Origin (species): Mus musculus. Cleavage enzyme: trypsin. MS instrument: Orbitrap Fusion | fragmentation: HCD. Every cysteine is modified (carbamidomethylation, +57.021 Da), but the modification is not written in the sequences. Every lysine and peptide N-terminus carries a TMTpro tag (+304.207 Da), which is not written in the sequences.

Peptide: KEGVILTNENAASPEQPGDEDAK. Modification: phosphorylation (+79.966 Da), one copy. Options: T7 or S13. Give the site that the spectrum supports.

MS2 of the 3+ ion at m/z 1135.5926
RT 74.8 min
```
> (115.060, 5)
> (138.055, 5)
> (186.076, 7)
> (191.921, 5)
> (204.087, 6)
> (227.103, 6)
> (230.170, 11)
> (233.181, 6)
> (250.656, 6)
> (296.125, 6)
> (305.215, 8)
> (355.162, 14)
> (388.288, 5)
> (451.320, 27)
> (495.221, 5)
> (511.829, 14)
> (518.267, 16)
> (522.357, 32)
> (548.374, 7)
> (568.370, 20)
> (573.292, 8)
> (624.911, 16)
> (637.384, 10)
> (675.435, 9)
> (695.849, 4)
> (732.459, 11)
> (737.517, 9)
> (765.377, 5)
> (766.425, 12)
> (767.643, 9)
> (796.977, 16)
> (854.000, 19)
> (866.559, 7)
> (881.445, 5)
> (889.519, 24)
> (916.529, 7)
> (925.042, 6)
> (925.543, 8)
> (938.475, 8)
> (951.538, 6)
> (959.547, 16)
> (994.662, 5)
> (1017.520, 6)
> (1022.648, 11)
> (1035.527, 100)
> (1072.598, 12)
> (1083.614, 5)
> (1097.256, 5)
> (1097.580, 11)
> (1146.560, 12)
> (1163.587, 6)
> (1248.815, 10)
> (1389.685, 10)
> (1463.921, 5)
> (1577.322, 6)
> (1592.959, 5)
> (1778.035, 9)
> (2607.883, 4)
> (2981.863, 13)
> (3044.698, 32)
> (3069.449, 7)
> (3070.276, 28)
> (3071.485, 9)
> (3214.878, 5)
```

Take b9^2+ at 796.977, b10^2+ at 854.000 and b11^2+ at 889.519: this evidence fits S13 and not T7. KEGVILTNENAAS[Phospho]PEQPGDEDAK, modified at S13.

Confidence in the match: near certain, 99%
Marked peaks: 227.103 int. PE; 305.215 intact tag; 355.162 int. PEQ; 451.320 y1; 511.829 b4^2+; 518.267 y7^2+; 522.357 y2; 568.370 b5^2+; 573.292 y8-18^2+; 624.911 b6^2+; 637.384 y3; 675.435 b7^2+; 732.459 b8^2+; 737.517 b1; 765.377 y12-98^2+; 766.425 y4; 796.977 b9^2+; 854.000 b10^2+; 866.559 b2; 889.519 b11^2+; 916.529 b12-17^2+; 925.042 b12^2+; 925.543 b12^2+ 13C; 938.475 y6; 959.547 b13-98^2+; 1017.520 y7-18; 1022.648 b4; 1035.527 y7; 1072.598 b15-98^2+; 1146.560 y8-17; 1163.587 y8; 1248.815 b6; 1389.685 y10; 1463.921 b8; 1592.959 b9; 1778.035 b11